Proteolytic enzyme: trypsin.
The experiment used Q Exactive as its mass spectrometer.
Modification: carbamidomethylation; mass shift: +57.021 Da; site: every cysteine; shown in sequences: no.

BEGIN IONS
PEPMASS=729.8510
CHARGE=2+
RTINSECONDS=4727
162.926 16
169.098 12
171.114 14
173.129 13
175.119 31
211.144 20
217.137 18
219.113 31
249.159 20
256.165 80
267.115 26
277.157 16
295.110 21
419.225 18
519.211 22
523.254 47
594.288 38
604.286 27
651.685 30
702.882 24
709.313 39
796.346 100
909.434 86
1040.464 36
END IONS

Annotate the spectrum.
523.25 -> y5; 594.29 -> y6; 709.31 -> y7; 796.35 -> y8; 909.43 -> y9; 1040.46 -> y10; 256.17 -> b3; 419.23 -> b4; 267.12 -> internal YM-CO; 295.11 -> internal YM

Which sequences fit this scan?
AALYMISDATGSMK (confidence 0.99)

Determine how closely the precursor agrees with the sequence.
m/z calculated: 729.8520. Resulting error: -1.4 ppm.

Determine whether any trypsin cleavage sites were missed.
No, none.

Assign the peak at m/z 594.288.
Peak at m/z 594.288, assigned y6: the last 6 residues (ATGSMK), charge 1+.

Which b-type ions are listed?
b3 and b4.